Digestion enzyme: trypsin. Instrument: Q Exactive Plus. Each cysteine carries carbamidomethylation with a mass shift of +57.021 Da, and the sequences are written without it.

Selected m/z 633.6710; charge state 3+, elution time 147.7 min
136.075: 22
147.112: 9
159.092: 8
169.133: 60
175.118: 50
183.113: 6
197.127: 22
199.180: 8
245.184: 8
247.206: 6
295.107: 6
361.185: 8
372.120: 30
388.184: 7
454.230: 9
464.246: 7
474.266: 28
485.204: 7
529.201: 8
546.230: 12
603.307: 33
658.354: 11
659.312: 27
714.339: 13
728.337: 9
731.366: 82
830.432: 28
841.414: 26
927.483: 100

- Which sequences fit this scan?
  NPNGYLLSLPVQELADR
Confidence: very high, 99%

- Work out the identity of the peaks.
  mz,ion
175.12,y1
361.19,y3
474.27,y4
603.31,y5
731.37,y6
830.43,y7
927.48,y8
464.25,y8++
546.23,b5
659.31,b6
714.34,y6-NH3
529.20,b5-NH3
841.41,b8-H2O
169.13,internal PV-CO
197.13,internal PV
454.23,internal PVQE
658.35,internal PNGYLL
136.08,imm Y

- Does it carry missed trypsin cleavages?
  There are none.